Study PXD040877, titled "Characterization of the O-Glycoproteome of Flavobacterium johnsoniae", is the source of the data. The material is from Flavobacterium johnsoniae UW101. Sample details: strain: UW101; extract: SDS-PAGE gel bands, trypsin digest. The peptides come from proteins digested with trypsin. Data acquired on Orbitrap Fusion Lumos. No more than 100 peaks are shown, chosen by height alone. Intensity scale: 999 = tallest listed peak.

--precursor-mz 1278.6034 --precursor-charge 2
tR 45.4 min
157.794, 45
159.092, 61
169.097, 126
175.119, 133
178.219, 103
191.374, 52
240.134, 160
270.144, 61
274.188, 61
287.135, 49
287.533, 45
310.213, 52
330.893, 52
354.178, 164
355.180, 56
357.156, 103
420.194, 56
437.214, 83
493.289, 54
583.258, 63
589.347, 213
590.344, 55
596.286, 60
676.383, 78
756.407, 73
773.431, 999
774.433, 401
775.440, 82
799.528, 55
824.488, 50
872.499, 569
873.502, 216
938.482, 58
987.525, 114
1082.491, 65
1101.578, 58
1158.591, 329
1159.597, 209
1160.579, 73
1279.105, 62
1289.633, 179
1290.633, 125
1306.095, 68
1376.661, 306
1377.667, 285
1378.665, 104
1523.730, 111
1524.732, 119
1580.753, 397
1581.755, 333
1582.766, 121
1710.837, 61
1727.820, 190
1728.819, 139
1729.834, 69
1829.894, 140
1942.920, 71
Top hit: WSTPAANTFGFSMGNDVPSPAFVR - 99%
Modifications: none | Molecular formula: C116H166N30O34S | Error: +0.7 ppm | Matched intensity: 84% | Protein match: RagB/SusD domain protein (Fjoh_4094, A5FCG9) | Position in protein: 409-432 | Order taken from the database: W1-A6, N7-T8, P20-F22
Marked peaks: 159.092 [immonium W] | 169.097 [PA internal] | 175.119 [y1] | 240.134 [PAA internal] | 270.144 [TPA internal] | 274.188 [y2] | 287.135 [ANT internal] | 354.178 [PAAN internal] | 355.180 [PAAN internal 13C] | 357.156 [b3-H2O] | 589.347 [y5] | 596.286 [b6-H2O] | 676.383 [y6] | 756.407 [y7-NH3] | 773.431 [y7] | 774.433 [y7 13C] | 775.440 [y7 13C2] | 872.499 [y8] | 873.502 [y8 13C] | 987.525 [y9] | 1101.578 [y10] | 1158.591 [y11] | 1159.597 [y11 13C] | 1289.633 [y12] | 1290.633 [y12 13C] | 1376.661 [y13] | 1377.667 [y13 13C] | 1378.665 [y13 13C2] | 1523.730 [y14] | 1524.732 [y14 13C] | 1580.753 [y15] | 1581.755 [y15 13C] | 1582.766 [y15 13C2] | 1727.820 [y16] | 1728.819 [y16 13C] | 1729.834 [y16 13C2] | 1942.920 [y18]